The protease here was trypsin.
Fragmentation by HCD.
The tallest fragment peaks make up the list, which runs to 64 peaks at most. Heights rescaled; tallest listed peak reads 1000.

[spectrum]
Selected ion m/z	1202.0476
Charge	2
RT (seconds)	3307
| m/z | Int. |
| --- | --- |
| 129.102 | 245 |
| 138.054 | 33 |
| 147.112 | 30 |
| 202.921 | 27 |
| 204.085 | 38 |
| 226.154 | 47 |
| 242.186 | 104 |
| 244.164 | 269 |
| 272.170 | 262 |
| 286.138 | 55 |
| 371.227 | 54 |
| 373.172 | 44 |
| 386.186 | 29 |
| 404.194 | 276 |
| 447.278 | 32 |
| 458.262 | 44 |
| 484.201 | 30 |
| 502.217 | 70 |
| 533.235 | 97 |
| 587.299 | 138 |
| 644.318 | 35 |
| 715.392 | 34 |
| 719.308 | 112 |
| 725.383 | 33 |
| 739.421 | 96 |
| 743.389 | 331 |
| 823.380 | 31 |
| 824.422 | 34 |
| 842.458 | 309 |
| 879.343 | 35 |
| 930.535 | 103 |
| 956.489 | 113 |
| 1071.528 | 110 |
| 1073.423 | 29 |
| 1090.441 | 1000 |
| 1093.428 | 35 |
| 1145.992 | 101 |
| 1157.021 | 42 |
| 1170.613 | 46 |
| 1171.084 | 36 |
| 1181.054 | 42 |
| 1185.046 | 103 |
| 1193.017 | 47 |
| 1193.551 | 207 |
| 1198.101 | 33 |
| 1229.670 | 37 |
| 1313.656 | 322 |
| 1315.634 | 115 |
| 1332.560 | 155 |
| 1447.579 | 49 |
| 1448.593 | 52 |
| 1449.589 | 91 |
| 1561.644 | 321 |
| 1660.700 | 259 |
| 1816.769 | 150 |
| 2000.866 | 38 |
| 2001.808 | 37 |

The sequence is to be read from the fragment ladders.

Precursor m/z = 1202.0476, charge = 2+, neutral mass = 2402.081 Da.

Take water plus a proton (19.018) as the start and read the y series from the C-terminus:
y1 147.112: +128.094 = K
y2 244.164: +97.052 = P
y3 404.194: +160.030 = C(+57.02)
y4 533.235: +129.041 = E
y5 719.308: +186.073 = W
y6 879.343: +160.035 = C(+57.02)
y8 1090.441: +211.098 = a mass that would fit N + P
y10 1332.560: +242.119 = a mass that would fit E + L/I, or K + N, or N + Q
y11 1447.579: +115.019 = D
y13 1660.700: +213.121 = a mass that would fit G + R, or N + V
Delta (MH+ - last y): 742.39 = a gap, not read here

Beginning at a proton (1.007), read the b ions from the N-terminus:
b2 242.186: +241.179 = a mass that would fit K + L/I
b3 371.227: +129.041 = E
b4 458.262: +87.035 = S
b5 587.299: +129.037 = E
b6 644.318: +57.019 = G
b7 743.389: +99.071 = V
b8 842.458: +99.069 = V
b9 956.489: +114.031 = N
b10 1071.528: +115.039 = D
b12 1313.656: +242.128 = a mass that would fit E + L/I, or K + N

That gives {241.179}ESEGVVND{242.128}{211.098}C(cam)WEC(cam)PK; these steps do not settle the rest.

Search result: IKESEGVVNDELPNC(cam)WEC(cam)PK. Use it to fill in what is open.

241.179 Da is IK, whose residues add up to 241.179.
242.128 Da is EL, whose residues add up to 242.127.
211.098 Da is PN, whose residues add up to 211.096.
Its calculated mass is 2402.088 Da, and the precursor gives 2402.081.

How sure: confident, 99%
Ion assignments:
1090.441,y8
743.389,b7
1313.656,b12
1561.644,y12
842.458,b8
404.194,y3
244.164,y2
1660.700,y13
129.102,y1-18
1193.551,parent-17^2
1332.560,y10
1816.769,y15
587.299,b5
956.489,b9
719.308,y5
1071.528,b10
242.186,b2
533.235,y4
1449.589,y11 iso2
286.138,internal-EGV
371.227,b3
1448.593,y11 iso1
1447.579,y11
226.154,y2-18
373.172,internal-SEGV
458.262,b4
879.343,y6
644.318,b6
715.392,a7
725.383,b7-18
147.112,y1
386.186,y3-18
1073.423,y8-17